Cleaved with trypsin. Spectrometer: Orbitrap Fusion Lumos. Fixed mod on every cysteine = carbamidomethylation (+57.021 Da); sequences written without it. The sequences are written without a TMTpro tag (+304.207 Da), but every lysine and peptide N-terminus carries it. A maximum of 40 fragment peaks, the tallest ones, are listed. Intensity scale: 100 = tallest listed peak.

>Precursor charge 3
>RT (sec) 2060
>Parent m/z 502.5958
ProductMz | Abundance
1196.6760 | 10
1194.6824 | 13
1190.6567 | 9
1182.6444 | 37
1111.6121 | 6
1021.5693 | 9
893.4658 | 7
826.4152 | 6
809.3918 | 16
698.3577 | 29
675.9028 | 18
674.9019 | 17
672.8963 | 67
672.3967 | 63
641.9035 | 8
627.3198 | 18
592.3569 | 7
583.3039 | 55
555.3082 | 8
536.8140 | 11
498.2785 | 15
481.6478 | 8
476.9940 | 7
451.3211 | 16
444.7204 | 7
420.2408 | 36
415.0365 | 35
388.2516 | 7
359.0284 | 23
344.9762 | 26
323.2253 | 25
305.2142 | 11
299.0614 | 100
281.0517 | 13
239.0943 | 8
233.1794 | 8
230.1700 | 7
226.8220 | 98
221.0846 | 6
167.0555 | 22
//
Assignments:
ion	m/z
y(4)+	498.2785
y(5)+ +E	627.3198
y(6)+ +A	698.3577
y(7)+ +Q	826.4152
b(1)+ +D	420.2408
b(2)+ +Y	583.3039
y(7)-NH3+	809.3918
a(2)+	555.3082
cleaved tag	305.2142
Shortlist:
* DYPQAESVHR, 0.99
Elemental formula: C59[13C]7H101N17[15N]2O21
Precursor mass error: +4.0 ppm
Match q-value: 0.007
Observed mass: 1504.766 Da